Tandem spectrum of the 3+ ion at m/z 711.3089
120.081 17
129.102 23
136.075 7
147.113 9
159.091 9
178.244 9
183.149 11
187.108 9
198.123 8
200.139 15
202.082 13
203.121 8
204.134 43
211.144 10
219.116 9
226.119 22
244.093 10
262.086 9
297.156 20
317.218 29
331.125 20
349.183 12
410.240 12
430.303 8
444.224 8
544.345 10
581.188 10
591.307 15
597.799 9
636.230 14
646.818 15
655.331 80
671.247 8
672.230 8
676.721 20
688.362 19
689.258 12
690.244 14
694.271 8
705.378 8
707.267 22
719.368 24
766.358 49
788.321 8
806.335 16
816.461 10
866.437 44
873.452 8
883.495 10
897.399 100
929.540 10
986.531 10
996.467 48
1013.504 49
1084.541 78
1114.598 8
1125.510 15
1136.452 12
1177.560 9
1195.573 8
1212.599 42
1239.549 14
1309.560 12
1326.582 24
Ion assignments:
* 147.113 = y1 +K
* 204.134 = y2 +G
* 317.218 = y3 +L
* 430.303 = y4 +I
* 544.345 = y5 +N
* 766.358 = y6 +C[Cysteinyl]
* 897.399 = y7 +M
* 996.467 = y8 +V
* 1125.510 = y9 +E
* 1239.549 = y10 +N
* 1326.582 = y11 +S
* 636.230 = b6
* 707.267 = b7 +A
* 806.335 = b8 +V
* 1136.452 = b11 +SNE
* 129.102 = y1-H2O
* 187.108 = y2-NH3
* 1309.560 = y11-NH3
* 689.258 = b7-H2O
* 690.244 = b7-NH3
* 788.321 = b8-H2O
* 331.125 = internal-SNE
* 581.188 = internal-MC[Cysteinyl]NI
Call: TSM[Oxidation]NGEAVSNEVMC[Cysteinyl]NILGK
Match probability: 0.90
Modifications: oxidation on M3 and cysteinylation on C14 | Bond coverage: 13 of 18

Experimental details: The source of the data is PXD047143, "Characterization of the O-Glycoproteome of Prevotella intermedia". The sample material stems from Prevotella intermedia ATCC 25611 = DSM 20706. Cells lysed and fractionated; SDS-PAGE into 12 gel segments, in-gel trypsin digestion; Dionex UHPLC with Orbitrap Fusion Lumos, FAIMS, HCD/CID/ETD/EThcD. Conditions of this sample: strain: ATCC 25611. Proteins were subjected to digestion with trypsin. The instrument in this experiment was Orbitrap Fusion Lumos.